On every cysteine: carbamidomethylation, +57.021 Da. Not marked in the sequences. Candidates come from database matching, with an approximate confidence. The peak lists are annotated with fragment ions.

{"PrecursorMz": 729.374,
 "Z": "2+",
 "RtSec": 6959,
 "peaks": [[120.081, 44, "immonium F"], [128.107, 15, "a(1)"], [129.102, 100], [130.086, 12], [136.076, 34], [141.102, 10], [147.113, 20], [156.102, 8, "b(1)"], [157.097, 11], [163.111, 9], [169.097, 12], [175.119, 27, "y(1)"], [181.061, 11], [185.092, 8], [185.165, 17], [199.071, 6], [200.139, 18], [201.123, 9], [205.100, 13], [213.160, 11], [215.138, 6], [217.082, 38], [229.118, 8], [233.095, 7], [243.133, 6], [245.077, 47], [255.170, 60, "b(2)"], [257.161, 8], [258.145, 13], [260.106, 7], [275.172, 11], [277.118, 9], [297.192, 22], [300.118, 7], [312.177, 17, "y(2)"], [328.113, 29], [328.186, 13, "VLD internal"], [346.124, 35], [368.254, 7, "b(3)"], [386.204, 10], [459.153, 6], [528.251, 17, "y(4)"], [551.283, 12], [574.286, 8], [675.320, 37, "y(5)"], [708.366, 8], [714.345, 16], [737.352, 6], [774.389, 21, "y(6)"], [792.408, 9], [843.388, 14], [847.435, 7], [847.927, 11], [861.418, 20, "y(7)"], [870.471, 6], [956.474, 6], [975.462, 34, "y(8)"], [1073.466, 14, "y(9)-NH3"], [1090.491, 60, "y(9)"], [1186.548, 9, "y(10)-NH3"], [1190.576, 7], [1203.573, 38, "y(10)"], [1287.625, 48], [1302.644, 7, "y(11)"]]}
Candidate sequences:
1. [Acetyl]-IVLDNSVFSEHR [strong, 85%]
Theoretical neutral mass: 1456.7310 Da
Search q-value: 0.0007
Measured neutral mass: 1456.733 Da
Order not fixed by the main ion series: S9-E10

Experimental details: The sample derives from Homo sapiens. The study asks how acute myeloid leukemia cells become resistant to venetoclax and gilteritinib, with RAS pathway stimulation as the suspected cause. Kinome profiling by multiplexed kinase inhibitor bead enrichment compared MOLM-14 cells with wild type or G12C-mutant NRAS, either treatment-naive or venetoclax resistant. Experimental condition: strain: MOLM-14; material: cells; genotype: NRAS G12C; extract: multiplexed kinase inhibitor bead enrichment. enzyme=trypsin. Instrument and fragmentation method: Q Exactive HF, HCD.